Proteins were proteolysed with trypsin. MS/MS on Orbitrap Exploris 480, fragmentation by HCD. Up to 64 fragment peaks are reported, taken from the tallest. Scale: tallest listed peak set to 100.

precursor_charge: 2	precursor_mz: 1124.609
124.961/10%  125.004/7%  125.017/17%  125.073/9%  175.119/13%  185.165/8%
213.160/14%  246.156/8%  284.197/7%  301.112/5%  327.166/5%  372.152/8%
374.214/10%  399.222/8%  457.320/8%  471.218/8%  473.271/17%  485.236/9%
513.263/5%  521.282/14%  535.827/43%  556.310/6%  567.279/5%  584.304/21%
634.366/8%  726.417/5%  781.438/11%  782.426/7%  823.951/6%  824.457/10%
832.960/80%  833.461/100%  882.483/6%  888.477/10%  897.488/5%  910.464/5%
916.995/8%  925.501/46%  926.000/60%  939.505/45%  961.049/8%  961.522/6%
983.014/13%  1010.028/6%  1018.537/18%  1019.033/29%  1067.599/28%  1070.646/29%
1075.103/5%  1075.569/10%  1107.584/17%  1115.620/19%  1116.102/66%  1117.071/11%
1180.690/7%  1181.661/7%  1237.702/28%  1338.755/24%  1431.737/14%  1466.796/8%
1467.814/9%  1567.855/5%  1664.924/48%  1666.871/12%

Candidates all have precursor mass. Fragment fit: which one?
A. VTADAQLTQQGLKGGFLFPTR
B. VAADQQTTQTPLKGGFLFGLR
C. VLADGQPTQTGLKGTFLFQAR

C; VLADGQPTQTGLKGTFLFQAR. Matched b and y ions by option: 1 for A, 3 for B and 24 for C.

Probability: 0.99
Marked peaks: 175.119 y1, 185.165 a2, 213.160 b2, 246.156 y2, 284.197 b3, 301.112 int. DGQ, 327.166 int. QPT, 372.152 int. ADGQ, 374.214 y3, 399.222 b4, 485.236 int. PTQTG, 521.282 y4, 556.310 a6, 567.279 b6-NH3, 584.304 b6, 634.366 y5, 781.438 y6, 823.951 y15-H2O++, 824.457 y15-H2O++ isotope, 832.960 y15++, 833.461 y15++ isotope, 882.483 y7, 888.477 y16-NH3++, 910.464 b9, 916.995 y17-NH3++, 925.501 y17++, 926.000 y17++ isotope, 939.505 y8, 983.014 y18++, 1010.028 y19-NH3++, 1018.537 y19++, 1019.033 y19++ isotope, 1067.599 y9, 1116.102 prec-NH3++, 1180.690 y10, 1237.702 y11, 1338.755 y12, 1466.796 y13, 1567.855 y14, 1664.924 y15